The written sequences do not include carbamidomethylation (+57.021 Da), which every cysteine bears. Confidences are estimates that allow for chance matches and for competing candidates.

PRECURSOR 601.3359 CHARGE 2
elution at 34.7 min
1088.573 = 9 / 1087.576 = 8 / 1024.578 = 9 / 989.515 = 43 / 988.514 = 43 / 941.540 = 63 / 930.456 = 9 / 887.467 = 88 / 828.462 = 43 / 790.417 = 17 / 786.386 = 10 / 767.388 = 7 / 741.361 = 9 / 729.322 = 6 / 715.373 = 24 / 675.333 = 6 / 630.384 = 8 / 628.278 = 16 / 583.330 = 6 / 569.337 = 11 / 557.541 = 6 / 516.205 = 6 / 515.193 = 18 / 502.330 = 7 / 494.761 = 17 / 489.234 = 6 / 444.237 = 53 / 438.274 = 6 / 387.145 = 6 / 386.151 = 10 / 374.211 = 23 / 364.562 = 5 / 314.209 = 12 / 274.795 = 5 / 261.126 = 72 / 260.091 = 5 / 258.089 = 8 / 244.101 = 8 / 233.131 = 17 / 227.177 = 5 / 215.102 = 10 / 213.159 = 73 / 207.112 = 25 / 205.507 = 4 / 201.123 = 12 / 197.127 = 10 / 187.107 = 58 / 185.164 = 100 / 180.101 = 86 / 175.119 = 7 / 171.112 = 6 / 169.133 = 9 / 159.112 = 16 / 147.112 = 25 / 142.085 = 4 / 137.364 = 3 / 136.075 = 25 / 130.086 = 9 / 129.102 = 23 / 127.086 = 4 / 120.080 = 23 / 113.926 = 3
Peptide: IVTPCQELLK via the M+1 peak
P(correct): 0.90
Modified residues: only the fixed ones; Chemical formula: C53H93N13O16S; Monoisotopic mass: 1199.6584 Da; Intensity explained: 46%; Cleavages seen: 7 of 9; Precursor neutral mass: 1200.657 Da (M+1 peak)
Identified fragments:
y1-H2O: 129.10
y1-NH3: 130.09
y1: 147.11
a2: 185.16
b2: 213.16
b3: 314.21
int. PCQ: 386.15
y7++: 444.24
y8++: 494.76
y4: 502.33
int. PCQE: 515.19
int. PCQEL: 628.28
y5: 630.38
int. PCQELL: 741.36
y6: 790.42
y7: 887.47
y8: 988.51
y8 13C: 989.52
y9: 1087.58
Looks chimeric with: IM[Oxidation]ILDPQVTR (2+, m/z 601.33): y1 175.12, b2 261.13, b3 374.21, y6 715.37, y7 828.46, y8 941.54, y9 1088.57

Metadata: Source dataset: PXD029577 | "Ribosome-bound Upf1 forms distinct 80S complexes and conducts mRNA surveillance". Source species: Saccharomyces cerevisiae. The sample: method: Orbitrap Fusion Lumos, C-terminal FLAG tag dataset. Protein digestion was performed with trypsin.